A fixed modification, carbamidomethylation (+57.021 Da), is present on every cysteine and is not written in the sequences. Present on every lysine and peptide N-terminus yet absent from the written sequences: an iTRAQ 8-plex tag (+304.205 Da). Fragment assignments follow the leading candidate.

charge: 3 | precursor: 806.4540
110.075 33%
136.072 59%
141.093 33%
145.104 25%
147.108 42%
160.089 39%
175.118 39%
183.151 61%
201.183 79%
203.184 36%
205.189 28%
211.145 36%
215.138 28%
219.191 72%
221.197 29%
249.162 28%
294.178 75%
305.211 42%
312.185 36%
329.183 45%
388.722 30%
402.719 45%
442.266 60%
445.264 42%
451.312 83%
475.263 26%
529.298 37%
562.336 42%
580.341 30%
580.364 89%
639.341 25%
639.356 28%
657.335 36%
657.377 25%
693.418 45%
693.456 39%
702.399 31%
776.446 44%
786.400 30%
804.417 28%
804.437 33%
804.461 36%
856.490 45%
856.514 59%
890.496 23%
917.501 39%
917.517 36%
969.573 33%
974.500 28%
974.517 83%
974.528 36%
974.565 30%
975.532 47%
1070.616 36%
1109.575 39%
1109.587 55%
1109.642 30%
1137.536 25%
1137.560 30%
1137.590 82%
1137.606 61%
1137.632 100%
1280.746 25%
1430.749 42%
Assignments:
  451.312 y1 +K
  580.364 y2 +E
  693.456 y3 +L
  856.514 y4 +Y
  969.573 y5 +L
  442.266 b1 +H
  529.298 b2 +S
  329.183 b3²⁺ +Q
  804.437 b4 +F
  402.719 b4²⁺
  917.517 b5 +I
  974.528 b6 +G
  1137.606 b7 +Y
  639.356 b3-H2O
  1430.749 b10-H2O
  975.532 b14-NH3²⁺
  305.211 tag ion
Sequences that fit:
#1 HSQFIGYPITLYLEK	99%
PTMs: only the fixed ones; Calculated monoisotopic mass: 2416.3616 Da; Precursor mass error: -8.9 ppm; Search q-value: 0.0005; From protein: Heat shock protein HSP 90-beta (Hsp90ab1, P11499); Position in protein: 205-219; Taxon: Mus musculus

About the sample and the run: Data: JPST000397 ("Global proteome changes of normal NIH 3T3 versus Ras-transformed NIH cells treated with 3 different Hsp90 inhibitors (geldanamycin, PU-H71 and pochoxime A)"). Sample: Mus musculus. Cleaved with trypsin. Spectrometer: TripleTOF 5600.